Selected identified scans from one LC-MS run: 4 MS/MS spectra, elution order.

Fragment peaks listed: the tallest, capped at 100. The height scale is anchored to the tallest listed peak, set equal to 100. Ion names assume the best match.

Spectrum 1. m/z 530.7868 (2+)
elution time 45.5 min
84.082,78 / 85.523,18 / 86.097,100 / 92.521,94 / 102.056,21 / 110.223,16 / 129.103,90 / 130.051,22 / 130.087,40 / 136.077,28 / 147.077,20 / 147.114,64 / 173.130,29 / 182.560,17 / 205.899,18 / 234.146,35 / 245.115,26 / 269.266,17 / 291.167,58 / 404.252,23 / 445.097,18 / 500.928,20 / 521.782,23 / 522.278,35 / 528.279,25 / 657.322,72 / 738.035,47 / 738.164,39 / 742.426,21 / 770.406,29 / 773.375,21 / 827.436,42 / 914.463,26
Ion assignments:
y1 147.11
y2 234.15
y3 291.17
y4 404.25
b4 528.28
b5 657.32
b6 770.41
b7 827.44
b8 914.46
y1-H2O 129.10
y1-NH3 130.09
y7-H2O 773.38
parent-H2O++ 521.78
parent-NH3++ 522.28
imm. K-NH3 84.08
imm. L/I 86.10
imm. E 102.06
Sequence: RIEEELGSK
How sure: 99%

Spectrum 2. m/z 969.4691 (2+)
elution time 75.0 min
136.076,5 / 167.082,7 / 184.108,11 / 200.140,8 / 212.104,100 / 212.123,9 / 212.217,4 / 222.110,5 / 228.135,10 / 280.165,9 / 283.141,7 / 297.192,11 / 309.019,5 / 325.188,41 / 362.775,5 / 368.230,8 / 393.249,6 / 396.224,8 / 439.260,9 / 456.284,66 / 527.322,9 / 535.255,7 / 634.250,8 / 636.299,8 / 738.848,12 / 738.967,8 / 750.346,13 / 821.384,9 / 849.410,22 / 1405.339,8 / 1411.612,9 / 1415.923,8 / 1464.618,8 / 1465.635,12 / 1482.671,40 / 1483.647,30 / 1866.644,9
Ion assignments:
y4 456.28
y5 527.32
b5 535.26
b6 636.30
b7 750.35
b8 849.41
b14 1411.61
b15 1482.67
y4-NH3 439.26
b15-NH3 1465.64
internal-APN 283.14
internal-PNI 325.19
internal-APNI 396.22
imm. Y 136.08
Sequence: YGKDATNVGDEGGFAPNIL
How sure: 90%

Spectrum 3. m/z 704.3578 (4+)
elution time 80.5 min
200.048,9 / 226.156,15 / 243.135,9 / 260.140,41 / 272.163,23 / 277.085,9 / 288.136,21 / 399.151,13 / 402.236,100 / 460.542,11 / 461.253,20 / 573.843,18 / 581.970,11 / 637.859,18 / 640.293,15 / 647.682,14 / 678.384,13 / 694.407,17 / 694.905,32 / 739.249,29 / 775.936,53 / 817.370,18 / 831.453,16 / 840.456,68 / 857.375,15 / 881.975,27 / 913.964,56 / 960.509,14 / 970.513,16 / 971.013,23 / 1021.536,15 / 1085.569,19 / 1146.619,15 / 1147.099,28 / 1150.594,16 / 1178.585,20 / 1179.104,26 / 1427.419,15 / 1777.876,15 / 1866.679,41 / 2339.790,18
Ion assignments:
y4 402.24
y6 678.38
y11++ 637.86
y12++ 694.41
y13++ 775.94
y14++ 840.46
y15++ 913.96
y16++ 970.51
y18++ 1085.57
y20++ 1178.59
b3 272.16
y14-H2O++ 831.45
y15-CH4SO++ 881.98
internal-PK 226.16
internal-LE 243.14
internal-TW-CO 260.14
internal-M[Oxidation]E 277.09
internal-TW 288.14
y12++ isotope 694.91
y16++ isotope 971.01
Sequence: GITWGEETLM[Oxidation]EYLENPKKYIPGTK with an M+1 precursor
How sure: 90%

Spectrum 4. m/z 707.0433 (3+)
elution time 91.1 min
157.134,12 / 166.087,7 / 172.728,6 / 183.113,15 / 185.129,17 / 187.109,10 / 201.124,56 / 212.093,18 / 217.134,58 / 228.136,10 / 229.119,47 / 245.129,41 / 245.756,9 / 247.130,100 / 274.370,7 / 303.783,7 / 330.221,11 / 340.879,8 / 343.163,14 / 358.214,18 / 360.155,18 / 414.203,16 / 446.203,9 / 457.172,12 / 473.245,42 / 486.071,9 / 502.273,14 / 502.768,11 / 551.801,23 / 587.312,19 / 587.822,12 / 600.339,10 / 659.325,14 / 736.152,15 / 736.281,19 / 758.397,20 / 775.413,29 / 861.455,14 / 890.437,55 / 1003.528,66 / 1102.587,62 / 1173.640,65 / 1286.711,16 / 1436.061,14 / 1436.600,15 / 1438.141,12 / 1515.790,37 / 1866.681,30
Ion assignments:
y2 247.13
b8 775.41
b9 890.44
b10 1003.53
b10++ 502.27
b11 1102.59
b11++ 551.80
b12 1173.64
b12++ 587.31
b13 1286.71
b15 1515.79
b15++ 758.40
y2-H2O 229.12
b7-NH3 659.33
internal-AI-CO 157.13
internal-AI 185.13
internal-PF-CO 217.13
internal-IN 228.14
internal-PF 245.13
internal-IND 343.16
internal-PFI 358.21
internal-DPF 360.16
internal-AIND 414.20
Sequence: AAFNSGKVDIVAINDPFIDL
How sure: 90%

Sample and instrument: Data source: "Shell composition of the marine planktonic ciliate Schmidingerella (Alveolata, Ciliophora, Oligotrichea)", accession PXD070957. The study identifies the proteins that make up the shell of the tintinnid ciliate Schmidingerella. Shells from a monoclonal culture were digested with different proteases, and the peptides were sequenced de novo by tandem MS and matched to a single-cell transcriptome-derived reference proteome. Digest samples differ only in the protease used, with no biological replication. About 500–700 shells per sample digested in TEAB with proteinase K plus trypsin, proteinase K alone, or elastase; C18 tip cleanup; nanoUHPLC on an Aurora C18 column; Q Exactive HCD data-dependent acquisition at three scan ranges. Sample conditions: organism: Schmidingerella; strain: SPMC 176; material: shells; medium: artificial seawater with f/2 medium, fed Heterocapsa triquetra and Isochrysis galbana; extract: proteinase K then trypsin digest. Digested with trypsin. MS2 spectra: HCD, acquired on Q Exactive.